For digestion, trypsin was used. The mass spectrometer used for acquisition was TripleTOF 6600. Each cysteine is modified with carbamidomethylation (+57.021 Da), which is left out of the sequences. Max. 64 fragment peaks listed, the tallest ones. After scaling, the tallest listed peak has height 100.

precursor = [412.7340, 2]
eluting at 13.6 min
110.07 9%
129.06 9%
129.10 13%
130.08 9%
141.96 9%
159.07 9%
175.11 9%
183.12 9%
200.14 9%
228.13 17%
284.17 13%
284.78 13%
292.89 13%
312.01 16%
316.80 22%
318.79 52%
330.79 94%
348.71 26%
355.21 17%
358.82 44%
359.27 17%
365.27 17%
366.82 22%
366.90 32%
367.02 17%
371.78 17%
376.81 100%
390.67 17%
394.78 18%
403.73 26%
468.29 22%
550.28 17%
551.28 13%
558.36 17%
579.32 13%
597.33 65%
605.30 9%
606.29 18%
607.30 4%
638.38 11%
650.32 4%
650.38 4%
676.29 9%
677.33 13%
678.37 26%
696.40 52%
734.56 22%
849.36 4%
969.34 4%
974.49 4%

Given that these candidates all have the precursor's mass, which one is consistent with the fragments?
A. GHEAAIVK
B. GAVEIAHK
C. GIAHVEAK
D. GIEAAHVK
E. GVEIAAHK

B, i.e. GAVEIAHK. Totals of matched b and y ions: 1 for A, 7 for B, 0 for C, 0 for D and 2 for E.

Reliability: 0.99
Peak annotations: 284.17 [y(2) +HK], 355.21 [y(3) +A], 468.29 [y(4) +I], 597.33 [y(5) +E], 696.40 [y(6) +V], 348.71 [y(6)++], 228.13 [b(3) +GAV], 129.10 [y(1)-H2O], 579.32 [y(5)-H2O], 200.14 [a(3)], 403.73 [p-H2O++], 110.07 [Imm-H]